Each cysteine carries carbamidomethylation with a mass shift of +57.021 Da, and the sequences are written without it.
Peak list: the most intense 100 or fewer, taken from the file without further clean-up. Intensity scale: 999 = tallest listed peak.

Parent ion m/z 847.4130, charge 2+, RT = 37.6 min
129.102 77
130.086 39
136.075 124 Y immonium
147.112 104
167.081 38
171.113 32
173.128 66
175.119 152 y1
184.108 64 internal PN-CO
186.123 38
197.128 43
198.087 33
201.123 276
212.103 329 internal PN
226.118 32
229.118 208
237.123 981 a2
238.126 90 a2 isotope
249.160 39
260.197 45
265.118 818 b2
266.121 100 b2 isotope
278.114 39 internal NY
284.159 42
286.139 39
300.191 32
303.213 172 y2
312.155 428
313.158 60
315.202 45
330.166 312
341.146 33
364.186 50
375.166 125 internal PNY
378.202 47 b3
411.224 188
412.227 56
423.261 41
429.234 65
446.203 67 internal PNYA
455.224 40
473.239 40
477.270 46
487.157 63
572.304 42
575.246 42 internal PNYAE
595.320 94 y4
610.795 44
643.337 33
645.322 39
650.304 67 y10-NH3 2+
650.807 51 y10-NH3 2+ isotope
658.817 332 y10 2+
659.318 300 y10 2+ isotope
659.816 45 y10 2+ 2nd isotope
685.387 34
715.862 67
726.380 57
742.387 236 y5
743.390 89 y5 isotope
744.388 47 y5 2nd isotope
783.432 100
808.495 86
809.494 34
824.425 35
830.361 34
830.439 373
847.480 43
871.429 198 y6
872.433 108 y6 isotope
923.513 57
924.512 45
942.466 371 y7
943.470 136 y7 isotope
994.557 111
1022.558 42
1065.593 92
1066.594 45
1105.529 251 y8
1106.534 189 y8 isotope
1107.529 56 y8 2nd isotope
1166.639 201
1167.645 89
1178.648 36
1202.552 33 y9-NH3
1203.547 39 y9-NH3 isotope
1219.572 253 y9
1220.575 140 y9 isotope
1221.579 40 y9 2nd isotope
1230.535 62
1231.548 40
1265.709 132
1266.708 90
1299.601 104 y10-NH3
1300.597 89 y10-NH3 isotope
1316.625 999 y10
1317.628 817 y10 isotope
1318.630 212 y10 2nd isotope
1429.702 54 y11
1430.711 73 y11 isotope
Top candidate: TYLPNYAEFYEKR (prob. 0.99)
Mods: none | Formula: C80H112N18O23 | Monoisotopic mass: 1692.8148 Da | Explained intensity: 65% | Bond coverage: 10 of 12 | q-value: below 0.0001 | Measured neutral mass: 1692.811 Da

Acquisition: The specimen is from Prevotella intermedia ATCC 25611 = DSM 20706. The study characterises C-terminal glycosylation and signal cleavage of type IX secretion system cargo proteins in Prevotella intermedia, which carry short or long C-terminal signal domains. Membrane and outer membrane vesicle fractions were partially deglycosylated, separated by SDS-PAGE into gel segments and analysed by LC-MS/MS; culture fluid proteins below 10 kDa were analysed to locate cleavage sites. Sample conditions: strain: ATCC 25611; medium: brain-heart infusion and tryptic soy broth with hemin, vitamin K and cysteine; time: 24 h growth. Enzymatic digestion was performed using trypsin. The instrument in this experiment was Orbitrap Fusion Lumos.